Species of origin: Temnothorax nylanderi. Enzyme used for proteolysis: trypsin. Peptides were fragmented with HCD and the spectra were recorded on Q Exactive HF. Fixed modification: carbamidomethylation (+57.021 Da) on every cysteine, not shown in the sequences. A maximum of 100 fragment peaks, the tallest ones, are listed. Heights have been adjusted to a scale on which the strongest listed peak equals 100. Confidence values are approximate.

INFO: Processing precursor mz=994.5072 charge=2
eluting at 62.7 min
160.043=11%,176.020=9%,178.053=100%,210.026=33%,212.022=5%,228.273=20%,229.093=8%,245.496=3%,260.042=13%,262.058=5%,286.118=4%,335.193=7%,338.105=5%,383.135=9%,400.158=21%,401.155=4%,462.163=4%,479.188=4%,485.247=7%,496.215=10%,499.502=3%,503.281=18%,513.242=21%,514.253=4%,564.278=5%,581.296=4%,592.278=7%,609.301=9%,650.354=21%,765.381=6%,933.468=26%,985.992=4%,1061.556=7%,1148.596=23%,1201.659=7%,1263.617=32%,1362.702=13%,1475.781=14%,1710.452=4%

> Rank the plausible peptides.
NNGNILVN(+0.98)SKPADFPASTK (99%)

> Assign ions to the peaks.
y12	1263.62
y9	933.47
y11	1148.60
y6	650.35
b4	400.16
b5	513.24
y5	503.28
y14	1475.78
y13	1362.70
b5-NH3	496.22
b6-NH3	609.30
b4-NH3	383.14
b2	229.09
y3	335.19
y10	1061.56
a5	485.25
y7	765.38
prec-NH3++	985.99
b3	286.12